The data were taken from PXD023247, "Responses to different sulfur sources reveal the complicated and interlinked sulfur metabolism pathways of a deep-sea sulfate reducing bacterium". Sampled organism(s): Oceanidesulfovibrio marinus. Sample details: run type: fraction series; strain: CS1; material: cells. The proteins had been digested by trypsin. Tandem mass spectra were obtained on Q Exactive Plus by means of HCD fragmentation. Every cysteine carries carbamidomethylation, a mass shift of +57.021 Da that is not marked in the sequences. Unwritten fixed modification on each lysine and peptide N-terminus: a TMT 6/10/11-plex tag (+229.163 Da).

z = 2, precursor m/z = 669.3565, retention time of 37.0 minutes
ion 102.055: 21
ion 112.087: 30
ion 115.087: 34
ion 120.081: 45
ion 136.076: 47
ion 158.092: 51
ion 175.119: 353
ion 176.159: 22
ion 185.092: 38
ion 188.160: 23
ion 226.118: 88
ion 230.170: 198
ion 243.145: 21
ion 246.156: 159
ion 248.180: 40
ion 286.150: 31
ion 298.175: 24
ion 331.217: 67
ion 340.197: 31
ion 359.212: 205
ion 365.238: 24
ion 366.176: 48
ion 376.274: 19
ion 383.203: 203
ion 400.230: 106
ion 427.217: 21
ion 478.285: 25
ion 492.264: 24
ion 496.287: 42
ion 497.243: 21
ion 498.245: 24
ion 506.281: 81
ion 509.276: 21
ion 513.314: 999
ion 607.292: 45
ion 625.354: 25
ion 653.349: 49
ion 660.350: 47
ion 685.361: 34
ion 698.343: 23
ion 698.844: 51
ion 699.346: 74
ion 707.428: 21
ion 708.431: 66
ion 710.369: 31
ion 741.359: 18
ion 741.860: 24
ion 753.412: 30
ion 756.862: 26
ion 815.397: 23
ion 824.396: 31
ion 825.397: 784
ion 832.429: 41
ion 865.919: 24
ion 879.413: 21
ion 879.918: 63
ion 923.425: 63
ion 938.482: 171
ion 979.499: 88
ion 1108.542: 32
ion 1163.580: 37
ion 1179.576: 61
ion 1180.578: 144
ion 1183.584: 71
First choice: EFFGDLPQR (99%)
Modified residues: only the fixed ones; Theoretical neutral mass: 1336.6978 Da; Precursor mass error: +0.5 ppm; Intensity explained: 71%; Bonds covered: 7 of 8; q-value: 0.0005; Species: Oceanidesulfovibrio marinus; Precursor neutral mass: 1336.698 Da; Residues whose order the peaks leave open: P7-Q8
Ions assigned:
y(1): 175.119
y(3): 400.230
y(4): 513.314
y(6): 685.361
y(7): 832.429
y(8): 979.499
b(1): 359.212
b(2): 506.281
b(3): 653.349
b(4): 710.369
b(5): 825.397
b(6): 938.482
y(1)-NH3: 158.092
y(2)-NH3: 286.150
y(3)-NH3: 383.203
y(4)-NH3: 496.287
y(7)-NH3: 815.397
a(1): 331.217
a(2): 478.285
a(3): 625.354
precursor-H2O++: 660.350
int(PQ): 226.118
E immonium: 102.055
R-NH3 immonium: 112.087
F immonium: 120.081
tag ion: 230.170